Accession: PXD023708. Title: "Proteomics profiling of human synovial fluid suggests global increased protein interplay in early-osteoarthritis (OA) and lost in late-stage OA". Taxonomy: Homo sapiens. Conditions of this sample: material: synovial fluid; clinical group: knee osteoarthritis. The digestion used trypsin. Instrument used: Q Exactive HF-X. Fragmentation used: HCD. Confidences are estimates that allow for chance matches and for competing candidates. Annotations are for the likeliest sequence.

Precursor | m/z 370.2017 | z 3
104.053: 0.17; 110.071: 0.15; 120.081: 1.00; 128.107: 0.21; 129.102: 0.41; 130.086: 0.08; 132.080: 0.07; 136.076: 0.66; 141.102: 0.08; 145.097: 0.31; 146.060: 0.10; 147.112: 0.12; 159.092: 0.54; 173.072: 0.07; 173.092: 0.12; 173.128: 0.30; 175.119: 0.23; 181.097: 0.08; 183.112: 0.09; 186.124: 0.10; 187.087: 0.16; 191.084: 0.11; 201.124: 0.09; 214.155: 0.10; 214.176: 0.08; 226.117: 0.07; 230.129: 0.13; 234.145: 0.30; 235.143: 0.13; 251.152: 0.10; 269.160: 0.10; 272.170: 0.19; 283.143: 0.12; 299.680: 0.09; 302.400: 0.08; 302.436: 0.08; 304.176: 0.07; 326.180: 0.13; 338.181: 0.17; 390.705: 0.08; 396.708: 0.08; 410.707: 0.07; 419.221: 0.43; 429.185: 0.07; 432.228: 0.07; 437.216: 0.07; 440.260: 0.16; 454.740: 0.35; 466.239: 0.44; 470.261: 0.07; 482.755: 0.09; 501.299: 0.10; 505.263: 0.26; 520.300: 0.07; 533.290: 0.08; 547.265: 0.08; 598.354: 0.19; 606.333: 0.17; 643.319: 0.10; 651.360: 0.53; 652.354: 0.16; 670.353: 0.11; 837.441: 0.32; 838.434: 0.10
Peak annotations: 136.08 (Y immonium), 159.09 (W immonium), 651.36 (y4), 466.24 (y3), 419.22 (y5^2), 454.74 (y6^2), 837.44 (y5), 145.10 (internal TA-CO), 173.13 (a2), 505.26 (y7^2), 175.12 (y1), 338.18 (y2), 326.18 (y4^2), 173.09 (internal TA), 183.11 (b2-H2O), 201.12 (b2), 410.71 (y5-NH3^2)
Candidate peptides:
- VTAWK(cam)QYR - fairly high
Modified residues: carbamidomethylation on K5
Monoisotopic mass: 1107.5825 Da
Precursor mass error: +0.7 ppm
Matched intensity: 44%
Bond coverage: 7 of 7
Protein match: Inter-alpha-trypsin inhibitor heavy chain H1 (ITIH1, P19827)
Species: Homo sapiens
Residues whose order the peaks leave open: none